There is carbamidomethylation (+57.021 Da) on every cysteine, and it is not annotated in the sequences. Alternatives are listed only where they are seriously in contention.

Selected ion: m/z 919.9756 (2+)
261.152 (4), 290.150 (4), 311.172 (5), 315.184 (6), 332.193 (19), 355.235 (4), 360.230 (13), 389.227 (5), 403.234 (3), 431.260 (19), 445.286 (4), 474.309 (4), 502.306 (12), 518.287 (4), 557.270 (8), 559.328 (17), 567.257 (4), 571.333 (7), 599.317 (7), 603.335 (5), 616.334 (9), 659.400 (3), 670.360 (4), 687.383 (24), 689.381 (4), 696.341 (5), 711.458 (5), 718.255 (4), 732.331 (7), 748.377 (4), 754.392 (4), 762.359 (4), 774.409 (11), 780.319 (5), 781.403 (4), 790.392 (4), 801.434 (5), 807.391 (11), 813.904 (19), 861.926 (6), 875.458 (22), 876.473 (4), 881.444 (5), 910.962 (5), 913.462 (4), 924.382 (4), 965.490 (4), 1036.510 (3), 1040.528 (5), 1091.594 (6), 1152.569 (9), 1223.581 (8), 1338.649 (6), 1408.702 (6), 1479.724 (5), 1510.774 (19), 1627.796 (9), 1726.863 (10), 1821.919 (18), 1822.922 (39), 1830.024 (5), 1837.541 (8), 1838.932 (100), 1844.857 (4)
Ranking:
- LVFAANANYTSQNIANK - 0.99
Theoretical neutral mass: 1837.9323 Da | Precursor error: +2.4 ppm | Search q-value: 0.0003 | Residues whose order the peaks leave open: L1-V2, N13-I14, N16-K17
Peaks accounted for: 261.15 [y2] | 290.15 [internal-FAA] | 332.19 [y3] | 360.23 [b3] | 431.26 [b4] | 474.31 [a5] | 502.31 [b5] | 559.33 [y5] | 599.32 [b6-NH3] | 616.33 [b6] | 670.36 [b7-NH3] | 687.38 [b7] | 696.34 [y13-NH3^2] | 774.41 [y7] | 801.43 [b8] | 813.90 [y15^2] | 875.46 [y8] | 910.96 [parent-H2O^2] | 1152.57 [b11] | 1223.58 [y11] | 1408.70 [y13] | 1479.72 [y14] | 1838.93 [parent]

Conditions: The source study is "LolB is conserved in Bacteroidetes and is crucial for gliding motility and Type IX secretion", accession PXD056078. Sampled organism(s): Flavobacterium johnsoniae. The digesting enzyme was trypsin. Acquisition instrument: timsTOF Pro.